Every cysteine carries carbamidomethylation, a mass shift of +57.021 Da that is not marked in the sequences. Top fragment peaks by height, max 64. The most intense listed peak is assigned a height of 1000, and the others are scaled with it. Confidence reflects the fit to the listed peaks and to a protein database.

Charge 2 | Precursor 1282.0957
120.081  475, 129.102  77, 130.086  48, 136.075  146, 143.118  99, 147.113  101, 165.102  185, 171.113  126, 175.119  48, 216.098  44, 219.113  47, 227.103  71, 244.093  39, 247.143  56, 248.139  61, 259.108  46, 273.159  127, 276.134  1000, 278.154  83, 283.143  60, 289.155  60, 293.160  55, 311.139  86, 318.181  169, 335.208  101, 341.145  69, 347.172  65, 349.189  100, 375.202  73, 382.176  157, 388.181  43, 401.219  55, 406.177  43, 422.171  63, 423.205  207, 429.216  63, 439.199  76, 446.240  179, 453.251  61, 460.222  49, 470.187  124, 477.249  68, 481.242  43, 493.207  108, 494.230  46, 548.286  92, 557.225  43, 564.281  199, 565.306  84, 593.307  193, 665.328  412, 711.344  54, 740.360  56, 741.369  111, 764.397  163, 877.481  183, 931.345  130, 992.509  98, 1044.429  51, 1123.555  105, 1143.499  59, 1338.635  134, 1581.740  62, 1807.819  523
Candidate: AVFQFYPENESQMDLVTSQAMK, probability 99%
Precursor mass error: -0.1 ppm
Share of listed intensity explained: 74%
Cleavages seen: 16 of 21
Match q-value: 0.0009
Taxon: Spodoptera frugiperda
Neutral mass: 2562.177 Da
Order not fixed by the main ion series: A1-V2, P7-E10, S11-Q12
Assigned peaks:
120.081  475 [F immonium], 129.102  77 [y1-18], 130.086  48 [y1-17], 136.075  146 [Y immonium], 143.118  99 [a2], 147.113  101 [y1], 165.102  185 [none], 171.113  126 [b2], 175.119  48 [none], 216.098  44 [internal-SQ], 219.113  47 [none], 227.103  71 [internal-PE], 244.093  39 [internal-EN], 247.143  56 [internal-VF], 248.139  61 [internal-FQ-28], 259.108  46 [none], 273.159  127 [none], 276.134  1000 [internal-FQ], 278.154  83 [y2], 283.143  60 [internal-FY-28], 289.155  60 [none], 293.160  55 [none], 311.139  86 [internal-FY], 318.181  169 [b3], 335.208  101 [none], 341.145  69 [internal-PEN], 347.172  65 [none], 349.189  100 [y3], 375.202  73 [internal-VFQ], 382.176  157 [none], 388.181  43 [internal-TSQA], 401.219  55 [none], 406.177  43 [none], 422.171  63 [none], 423.205  207 [internal-FQF], 429.216  63 [b4-17], 439.199  76 [internal-QFY], 446.240  179 [b4], 453.251  61 [none], 460.222  49 [y4-17], 470.187  124 [internal-PENE], 477.249  68 [y4], 481.242  43 [none], 493.207  108 [none], 494.230  46 [none], 548.286  92 [none], 557.225  43 [none], 564.281  199 [y5], 565.306  84 [none], 593.307  193 [b5], 665.328  412 [y6], 711.344  54 [none], 740.360  56 [none], 741.369  111 [none], 764.397  163 [y7], 877.481  183 [y8], 931.345  130 [none], 992.509  98 [y9], 1044.429  51 [none], 1123.555  105 [y10], 1143.499  59 [none], 1338.635  134 [y12], 1581.740  62 [none], 1807.819  523 [y16]

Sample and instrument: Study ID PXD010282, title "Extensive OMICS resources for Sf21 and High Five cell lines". The study covers Spodoptera frugiperda and Trichoplusia ni. enzyme=trypsin. Charge deconvolution was applied to those fragments whose charge was readable.